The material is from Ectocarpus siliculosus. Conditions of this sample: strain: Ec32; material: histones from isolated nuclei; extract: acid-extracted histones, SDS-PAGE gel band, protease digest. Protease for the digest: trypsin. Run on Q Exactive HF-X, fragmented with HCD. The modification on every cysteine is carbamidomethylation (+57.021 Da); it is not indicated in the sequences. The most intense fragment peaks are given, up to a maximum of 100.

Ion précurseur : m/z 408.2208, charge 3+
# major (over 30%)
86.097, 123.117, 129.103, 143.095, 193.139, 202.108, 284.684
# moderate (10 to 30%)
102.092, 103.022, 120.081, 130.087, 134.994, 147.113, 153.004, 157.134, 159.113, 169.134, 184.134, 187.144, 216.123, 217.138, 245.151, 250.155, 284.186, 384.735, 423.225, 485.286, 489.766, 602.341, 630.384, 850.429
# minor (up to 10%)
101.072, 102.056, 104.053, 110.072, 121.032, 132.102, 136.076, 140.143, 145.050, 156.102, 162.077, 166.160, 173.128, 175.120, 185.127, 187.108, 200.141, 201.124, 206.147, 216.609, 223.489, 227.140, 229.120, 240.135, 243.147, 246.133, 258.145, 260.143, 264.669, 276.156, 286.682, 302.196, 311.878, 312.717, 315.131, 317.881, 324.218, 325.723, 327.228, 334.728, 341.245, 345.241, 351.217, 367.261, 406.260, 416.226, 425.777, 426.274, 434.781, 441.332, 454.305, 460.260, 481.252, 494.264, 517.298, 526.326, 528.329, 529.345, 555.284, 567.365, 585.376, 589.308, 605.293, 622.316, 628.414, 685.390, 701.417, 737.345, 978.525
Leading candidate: LMKLDQAFEK (near certain, 99%)
Modifications: none
Formula: C55H91N13O16S
Intensity explained: 32%
Bonds covered: 9 of 9
Taxon: Ectocarpus siliculosus
Order not fixed by the main ion series: none
Peak annotations:
86.097	immonium L/I
101.072	immonium Q
102.056	immonium E
104.053	immonium M
120.081	immonium F
129.103	y1-H2O
130.087	y1-NH3
147.113	y1
217.138	a2
258.145	y2-H2O
276.156	y2
315.131	internal-DQA
423.225	y3
481.252	y8-NH3²⁺
489.766	y8²⁺
494.264	y4
555.284	y9²⁺
605.293	y5-NH3
622.316	y5
737.345	y6
850.429	y7
978.525	y8